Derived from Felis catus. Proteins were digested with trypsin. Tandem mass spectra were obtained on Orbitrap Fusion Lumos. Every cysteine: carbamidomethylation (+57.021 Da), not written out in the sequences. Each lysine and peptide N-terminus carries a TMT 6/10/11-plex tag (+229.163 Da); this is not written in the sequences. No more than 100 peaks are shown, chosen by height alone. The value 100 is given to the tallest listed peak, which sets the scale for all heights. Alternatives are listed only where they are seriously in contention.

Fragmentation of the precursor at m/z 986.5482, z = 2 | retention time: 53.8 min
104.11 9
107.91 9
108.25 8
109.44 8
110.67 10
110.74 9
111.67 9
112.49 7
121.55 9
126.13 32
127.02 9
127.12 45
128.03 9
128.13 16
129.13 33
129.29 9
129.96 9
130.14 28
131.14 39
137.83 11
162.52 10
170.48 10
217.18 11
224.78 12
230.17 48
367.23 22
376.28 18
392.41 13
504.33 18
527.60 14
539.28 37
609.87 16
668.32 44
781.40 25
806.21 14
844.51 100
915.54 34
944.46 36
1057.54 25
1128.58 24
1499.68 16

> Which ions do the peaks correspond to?
126.13 reporter, 127.12 reporter, 128.13 reporter, 129.13 reporter, 130.14 reporter, 131.14 reporter, 230.17 intact tag, 367.23 b1, 376.28 y1, 504.33 y2, 539.28 b3, 668.32 b4, 781.40 b5, 844.51 y6, 915.54 y7, 944.46 b6, 1057.54 b7, 1128.58 b8

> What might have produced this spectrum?
HGDEIYIAPSGVQK
Estimated probability: 99%

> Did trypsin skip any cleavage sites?
No, none.

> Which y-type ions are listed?
y1, y2, y6 and y7.

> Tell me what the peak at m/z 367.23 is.
The m/z 367.23 peak is b1, meaning the first residue (H), charge 1+.

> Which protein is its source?
Methylthioribulose-1-phosphate dehydratase (APIP, A0ABI7YLJ1), residues 36 to 49.